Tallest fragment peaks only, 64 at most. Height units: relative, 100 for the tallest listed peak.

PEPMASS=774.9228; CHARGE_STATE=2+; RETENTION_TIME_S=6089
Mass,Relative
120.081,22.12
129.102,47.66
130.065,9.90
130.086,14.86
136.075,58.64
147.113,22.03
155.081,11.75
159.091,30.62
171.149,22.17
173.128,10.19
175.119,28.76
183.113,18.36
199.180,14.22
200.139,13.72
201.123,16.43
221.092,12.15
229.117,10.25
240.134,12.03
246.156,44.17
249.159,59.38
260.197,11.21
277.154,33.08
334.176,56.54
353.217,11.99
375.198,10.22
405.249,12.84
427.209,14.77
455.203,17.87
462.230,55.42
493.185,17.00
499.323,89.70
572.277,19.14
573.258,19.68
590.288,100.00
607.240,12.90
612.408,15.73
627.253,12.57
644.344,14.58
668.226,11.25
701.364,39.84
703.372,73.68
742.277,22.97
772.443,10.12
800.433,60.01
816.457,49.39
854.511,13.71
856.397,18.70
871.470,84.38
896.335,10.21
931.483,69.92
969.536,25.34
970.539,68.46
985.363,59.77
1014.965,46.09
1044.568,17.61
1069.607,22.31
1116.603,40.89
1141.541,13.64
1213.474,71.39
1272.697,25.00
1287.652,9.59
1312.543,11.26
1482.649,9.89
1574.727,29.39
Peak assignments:
y(1)	147.113
y(2)	260.197
y(5)	499.323
y(6)	612.408
y(8)	854.511
y(9)	969.536
y(10)	1116.603
y(12)	1272.697
b(2)	277.154
b(3)	334.176
y(1)-H2O	129.102
y(1)-NH3	130.086
a(2)	249.159
internal-PAA	240.134
internal-LPAA	353.217
imm F	120.081
imm Y	136.075
Best match: IYGVFDNQLPAALK
Reliability: secure, 99%
PTMs: none; Molecular formula: C73H113N17O20; Precursor mass error: -2.4 ppm; Matched intensity: 29%; Bonds covered: 9 of 13; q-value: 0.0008; Residues the ladder does not order: I1-Y2, N7-Q8, P10-A12
Probable co-eluting peptide: KLMEAAGVAVVPGYHGDDQDIDLLQSEAR/4 at m/z 775.13, with y(1) 175.119, y(2) 246.156, y(3) 375.198, y(4) 462.230, y(5) 590.288, b(6) 644.344, b(7) 701.364, y(6) 703.372, b(8) 800.433, y(7) 816.457, b(9) 871.470, y(8) 931.483, b(10) 970.539, y(9) 1044.568, b(11) 1069.607, y(11) 1287.652, y(14) 1574.727

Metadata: This sample is of Marchantia polymorpha origin. Protein cleavage by trypsin. Note that the data were acquired on Orbitrap Exploris 480 with HCD fragmentation.